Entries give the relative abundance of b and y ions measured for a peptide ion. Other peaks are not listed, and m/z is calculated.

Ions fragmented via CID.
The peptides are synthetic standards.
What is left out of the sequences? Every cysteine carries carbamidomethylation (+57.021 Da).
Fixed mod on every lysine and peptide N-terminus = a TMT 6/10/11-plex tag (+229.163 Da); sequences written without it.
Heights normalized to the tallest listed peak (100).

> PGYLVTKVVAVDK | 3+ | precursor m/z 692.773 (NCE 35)
331.2077 = 2 y4^2+, 376.2757 = 68 y1, 384.2444 = 5 b2, 430.2762 = 2 y6^2+, 491.3027 = 20 y2, 547.3077 = 15 b3, 590.3711 = 19 y3, 609.3865 = 37 b7^2+
658.9208 = 61 b8^2+, 659.4290 = 89 y8^2+, 660.3918 = 38 b4, 661.4082 = 66 y4, 708.4550 = 70 b9^2+, 743.9735 = 26 b10^2+, 759.4603 = 15 b5, 760.4766 = 38 y5
765.5052 = 20 y10^2+, 793.5078 = 29 b11^2+, 847.0369 = 12 y11^2+, 851.0212 = 100 b12^2+, 859.5450 = 23 y6, 860.5079 = 21 b6, 875.5476 = 15 y12^2+, 1216.8030 = 2 y7
1217.7659 = 1 b7, 1316.8342 = 1 b8, 1317.8506 = 4 y8, 1415.9026 = 1 b9, 1416.9191 = 1 y9

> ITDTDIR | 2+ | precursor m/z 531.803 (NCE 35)
175.1190 = 6 y1, 288.2030 = 100 y2, 343.2543 = 2 b1, 504.2776 = 12 y4, 559.3289 = 20 b3, 720.3522 = 2 y6, 775.4035 = 98 b5, 888.4876 = 2 b6

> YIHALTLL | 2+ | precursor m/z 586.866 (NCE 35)
245.1860 = 2 y2, 346.2336 = 2 y3, 357.7104 = 30 b4^2+, 414.2525 = 35 b5^2+, 459.3177 = 2 y4, 464.7763 = 100 b6^2+, 506.3176 = 5 b2, 521.3184 = 52 b7^2+
530.3548 = 20 y5, 643.3765 = 12 b3, 714.4136 = 10 b4, 827.4977 = 18 b5, 928.5453 = 5 b6

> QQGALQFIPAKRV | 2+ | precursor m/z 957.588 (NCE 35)
358.2288 = 15 b1, 456.8132 = 6 y6^2+, 486.2874 = 15 b2, 530.3475 = 10 y7^2+, 543.3088 = 17 b3, 594.3767 = 2 y8^2+, 614.3459 = 33 b4, 631.4453 = 12 y3
686.4373 = 12 y10^2+, 702.4824 = 6 y4, 727.4300 = 96 b5, 778.9774 = 12 y12^2+, 799.5352 = 100 y5, 820.9980 = 8 b11^2+, 855.4886 = 33 b6, 899.0486 = 31 b12^2+
912.6192 = 31 y6, 1002.5570 = 31 b7, 1059.6876 = 10 y7, 1115.6411 = 33 b8, 1187.7462 = 17 y8, 1283.7310 = 2 b10, 1300.8302 = 6 y9, 1371.8674 = 4 y10
1428.8888 = 8 y11, 1556.9474 = 4 y12, 1640.9889 = 2 b11

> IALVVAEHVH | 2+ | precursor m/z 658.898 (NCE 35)
255.1452 = 2 y2, 343.2543 = 3 b1, 392.2041 = 3 y3, 414.2914 = 5 b2, 521.2466 = 2 y4, 527.3754 = 15 b3, 531.8291 = 100 b8^2+, 581.3633 = 87 b9^2+
592.2838 = 8 y5, 626.4438 = 19 b4, 691.3522 = 3 y6, 725.5123 = 8 b5, 790.4206 = 3 y7, 796.5494 = 8 b6, 903.5047 = 1 y8, 925.5920 = 28 b7
974.5418 = 4 y9, 1062.6509 = 8 b8, 1161.7194 = 20 b9